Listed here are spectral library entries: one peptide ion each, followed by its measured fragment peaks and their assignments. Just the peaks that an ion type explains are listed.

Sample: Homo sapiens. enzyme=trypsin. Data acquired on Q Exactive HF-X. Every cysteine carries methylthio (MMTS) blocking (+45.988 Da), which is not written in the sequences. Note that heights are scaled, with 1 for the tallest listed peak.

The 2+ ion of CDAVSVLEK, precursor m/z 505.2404
  265.031 (1.00) (b(2))
  389.241 (0.66) (y(3))
  575.336 (0.76) (y(5))
  674.397 (0.67) (y(6))
Match probability: 0.99